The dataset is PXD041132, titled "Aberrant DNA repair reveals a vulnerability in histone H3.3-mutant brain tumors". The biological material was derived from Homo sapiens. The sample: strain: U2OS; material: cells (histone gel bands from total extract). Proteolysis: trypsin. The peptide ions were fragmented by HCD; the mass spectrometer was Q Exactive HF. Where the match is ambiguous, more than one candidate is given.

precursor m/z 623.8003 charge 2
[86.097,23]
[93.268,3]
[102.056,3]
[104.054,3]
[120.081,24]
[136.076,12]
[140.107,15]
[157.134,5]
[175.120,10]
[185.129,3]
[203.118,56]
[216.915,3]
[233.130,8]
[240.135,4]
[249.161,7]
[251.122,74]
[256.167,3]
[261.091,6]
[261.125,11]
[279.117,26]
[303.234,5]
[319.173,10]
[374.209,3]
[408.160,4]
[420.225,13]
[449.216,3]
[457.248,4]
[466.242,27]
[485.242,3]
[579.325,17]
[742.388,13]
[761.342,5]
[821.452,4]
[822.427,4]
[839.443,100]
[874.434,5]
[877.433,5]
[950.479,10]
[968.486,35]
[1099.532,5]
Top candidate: FMEPYIFGSR 99%
Monoisotopic mass: 1245.5852 Da
Precursor error: +0.7 ppm
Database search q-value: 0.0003
Species: Homo sapiens
Residues whose order the peaks leave open: G8-S9
Peak labels:
839.443,y7
251.122,a2
968.486,y8
466.242,y4
279.117,b2
120.081,Imm-F
86.097,Imm-L/I
579.325,y5
742.388,y6
420.225,y7^2
136.076,Imm-Y
261.125,int(PY)
319.173,y3
175.120,y1
950.479,y8-H2O
233.130,int(PY-CO)
261.091,int(ME)
1099.532,y9
408.160,b3
104.054,Imm-M
102.056,Imm-E
374.209,int(PYI)
449.216,y4-NH3